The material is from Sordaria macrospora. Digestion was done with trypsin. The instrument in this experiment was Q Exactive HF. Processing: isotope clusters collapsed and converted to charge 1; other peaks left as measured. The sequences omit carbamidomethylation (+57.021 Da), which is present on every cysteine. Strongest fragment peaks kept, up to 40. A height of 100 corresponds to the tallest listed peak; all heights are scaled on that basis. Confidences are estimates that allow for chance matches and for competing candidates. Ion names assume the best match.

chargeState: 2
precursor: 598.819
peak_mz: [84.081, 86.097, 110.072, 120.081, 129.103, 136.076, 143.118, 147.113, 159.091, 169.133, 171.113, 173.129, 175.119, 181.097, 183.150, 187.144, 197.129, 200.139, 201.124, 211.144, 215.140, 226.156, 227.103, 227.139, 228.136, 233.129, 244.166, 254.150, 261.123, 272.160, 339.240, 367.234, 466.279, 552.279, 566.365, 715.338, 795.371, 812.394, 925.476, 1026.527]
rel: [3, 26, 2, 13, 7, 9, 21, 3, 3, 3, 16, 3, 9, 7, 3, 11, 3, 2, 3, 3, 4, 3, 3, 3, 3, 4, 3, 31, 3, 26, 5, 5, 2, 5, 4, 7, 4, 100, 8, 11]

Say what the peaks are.
y1 +R = 175.119; y4 +FTE = 552.279; y5 +Y = 715.338; y6 +P = 812.394; y7 +L = 925.476; y8 +T = 1026.527; b2 +GI = 171.113; b3 +T = 272.160; y6-NH3 = 795.371; b3-H2O = 254.150; b4-H2O = 367.234; a2 = 143.118; a3 = 244.166; internal LP-CO = 183.150; internal IT-CO = 187.144; internal IT-H2O = 197.129; internal LP = 211.144; internal IT = 215.140; internal PY-CO = 233.129; internal PY = 261.123; immonium L/I = 86.097; immonium F = 120.081; immonium Y = 136.076

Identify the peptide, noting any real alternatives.
1. GITLPYFTER, probability 99%

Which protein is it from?
Amino acid permease/ SLC12A domain-containing protein (SMACR_01411, A0A8S8ZWZ6), residues 110 to 119.